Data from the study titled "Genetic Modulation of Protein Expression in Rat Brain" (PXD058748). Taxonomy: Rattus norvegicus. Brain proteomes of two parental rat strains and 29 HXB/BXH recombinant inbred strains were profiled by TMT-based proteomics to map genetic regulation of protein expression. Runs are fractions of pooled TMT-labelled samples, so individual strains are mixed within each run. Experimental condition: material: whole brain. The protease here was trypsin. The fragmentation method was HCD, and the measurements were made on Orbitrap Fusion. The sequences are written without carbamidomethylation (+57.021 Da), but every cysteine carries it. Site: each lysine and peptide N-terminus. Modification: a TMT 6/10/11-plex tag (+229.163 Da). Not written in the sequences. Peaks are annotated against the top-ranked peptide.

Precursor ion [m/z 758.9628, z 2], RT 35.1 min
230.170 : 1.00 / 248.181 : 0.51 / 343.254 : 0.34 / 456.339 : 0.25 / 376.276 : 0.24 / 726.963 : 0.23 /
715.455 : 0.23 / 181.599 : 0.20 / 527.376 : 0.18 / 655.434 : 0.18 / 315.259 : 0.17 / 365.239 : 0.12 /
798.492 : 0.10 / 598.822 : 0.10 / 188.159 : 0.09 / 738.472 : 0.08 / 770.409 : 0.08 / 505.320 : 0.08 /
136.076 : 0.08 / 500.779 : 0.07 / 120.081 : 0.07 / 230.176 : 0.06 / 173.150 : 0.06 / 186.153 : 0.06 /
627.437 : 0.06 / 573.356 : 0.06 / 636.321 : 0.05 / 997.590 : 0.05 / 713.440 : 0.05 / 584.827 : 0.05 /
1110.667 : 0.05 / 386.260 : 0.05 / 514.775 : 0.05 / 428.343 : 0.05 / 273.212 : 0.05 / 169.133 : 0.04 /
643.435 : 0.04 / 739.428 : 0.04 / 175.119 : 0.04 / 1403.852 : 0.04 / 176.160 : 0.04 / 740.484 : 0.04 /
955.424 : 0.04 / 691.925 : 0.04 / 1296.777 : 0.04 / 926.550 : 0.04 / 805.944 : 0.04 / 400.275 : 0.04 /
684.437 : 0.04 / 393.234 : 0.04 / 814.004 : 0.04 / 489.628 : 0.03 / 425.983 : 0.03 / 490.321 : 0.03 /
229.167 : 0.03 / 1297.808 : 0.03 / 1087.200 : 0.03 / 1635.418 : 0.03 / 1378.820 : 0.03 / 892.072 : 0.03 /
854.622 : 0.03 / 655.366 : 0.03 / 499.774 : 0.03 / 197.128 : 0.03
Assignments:
* 376.276 = y(1)
* 505.320 = y(2)
* 715.455 = y(4)
* 343.254 = b(1)
* 456.339 = b(2)
* 527.376 = b(3)
* 655.434 = b(4)
* 798.492 = y(5)-CH4SO
* 926.550 = y(6)-CH4SO
* 997.590 = y(7)-CH4SO
* 1110.667 = y(8)-CH4SO
* 738.472 = b(5)-CH4SO
* 315.259 = a(1)
* 428.343 = a(2)
* 627.437 = a(4)
* 726.963 = precursor-CH4SO^2+
* 230.170 = intact tag
Best match: LLAQM[+15.9949]PLEK
Confidence in the match: 99%
Elemental formula: C63[13C]8H123N13[15N]2O18S | Precursor mass error: +0.7 ppm | Backbone bonds with an ion: 7 of 8 | From protein: FRY microtubule binding protein (Fry, A0A096MKB4) | Species: Rattus norvegicus | Observed mass: 1515.911 Da | Residues whose order the peaks leave open: P6-L7